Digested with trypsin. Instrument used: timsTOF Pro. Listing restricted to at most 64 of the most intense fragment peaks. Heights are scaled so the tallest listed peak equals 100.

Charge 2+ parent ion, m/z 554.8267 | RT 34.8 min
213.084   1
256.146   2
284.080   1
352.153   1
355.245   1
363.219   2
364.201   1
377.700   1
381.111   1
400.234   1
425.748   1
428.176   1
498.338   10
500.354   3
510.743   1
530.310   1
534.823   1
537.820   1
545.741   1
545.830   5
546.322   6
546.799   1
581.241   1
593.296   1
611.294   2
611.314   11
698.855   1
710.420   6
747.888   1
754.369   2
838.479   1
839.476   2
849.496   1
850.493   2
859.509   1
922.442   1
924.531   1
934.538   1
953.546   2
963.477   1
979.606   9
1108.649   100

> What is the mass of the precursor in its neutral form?
1107.639 Da, calculated as (m/z − 1.00728) × 2.

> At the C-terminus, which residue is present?
Arginine, symbol R.

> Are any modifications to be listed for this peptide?
Negative.

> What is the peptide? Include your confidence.
EIRPDLLPR (good)

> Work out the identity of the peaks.
498.338,y4
611.314,b5
710.420,y6
849.496,y7-17
934.538,b8
979.606,y8
1108.649,precursor

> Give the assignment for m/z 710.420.
m/z: 710.420 | Ion: y6 | Description: the last 6 residues (PDLLPR), charge 1+

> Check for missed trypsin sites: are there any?
Count: 0.